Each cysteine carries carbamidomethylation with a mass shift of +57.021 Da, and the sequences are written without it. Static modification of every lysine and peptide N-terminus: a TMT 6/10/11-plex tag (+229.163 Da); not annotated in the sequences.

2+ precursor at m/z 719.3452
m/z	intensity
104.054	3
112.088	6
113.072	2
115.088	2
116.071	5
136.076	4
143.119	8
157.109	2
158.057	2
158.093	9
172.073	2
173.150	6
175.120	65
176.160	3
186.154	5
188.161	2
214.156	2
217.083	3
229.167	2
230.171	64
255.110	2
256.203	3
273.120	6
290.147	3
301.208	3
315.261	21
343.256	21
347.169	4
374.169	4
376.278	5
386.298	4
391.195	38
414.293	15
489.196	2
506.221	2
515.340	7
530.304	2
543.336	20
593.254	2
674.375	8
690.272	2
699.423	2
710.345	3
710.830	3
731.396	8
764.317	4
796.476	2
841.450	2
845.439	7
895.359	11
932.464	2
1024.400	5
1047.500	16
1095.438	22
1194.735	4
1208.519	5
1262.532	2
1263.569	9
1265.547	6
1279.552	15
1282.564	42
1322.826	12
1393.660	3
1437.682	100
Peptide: IAEMGNSDTDR [99%]
Modified residues: only the fixed ones
Elemental formula: C54[13C]4H97N16[15N]O23S
Precursor error: -0.7 ppm
Intensity explained: 76%
Order not fixed by the main ion series: none
Ion assignments:
* 1437.682 = precursor
* 175.120 = y1
* 230.171 = tag ion
* 391.195 = y3
* 1095.438 = y10
* 315.261 = a1
* 343.256 = b1
* 543.336 = b3
* 1047.500 = b8
* 414.293 = b2
* 895.359 = y8
* 1263.569 = b10
* 158.093 = y1-NH3
* 674.375 = b4
* 731.396 = b5
* 845.439 = b6
* 515.340 = a3
* 273.120 = y2-NH3
* 112.088 = imm(R-NH3)
* 1024.400 = y9
* 764.317 = y7
* 386.298 = a2
* 374.169 = y3-NH3
* 290.147 = y2
* 217.083 = internal DT
* 710.830 = precursor-NH3 2+
* 710.345 = precursor-H2O 2+
* 104.054 = imm(M)
* 489.196 = y4-NH3
* 690.272 = y6-NH3
* 157.109 = y1-H2O
* 593.254 = y5
* 506.221 = y4
* 932.464 = b7
* 172.073 = internal GN

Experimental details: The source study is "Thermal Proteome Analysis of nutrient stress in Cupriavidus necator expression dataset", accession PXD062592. The sample was taken from Cupriavidus necator H16. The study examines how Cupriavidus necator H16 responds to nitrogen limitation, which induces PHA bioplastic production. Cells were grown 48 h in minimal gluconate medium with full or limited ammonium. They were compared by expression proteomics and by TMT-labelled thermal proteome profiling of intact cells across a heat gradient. Sample conditions: strain: H16; material: cells. Proteolysis: trypsin. The instrument was Q Exactive. Processing: isotope clusters collapsed and converted to charge 1; other peaks left as measured.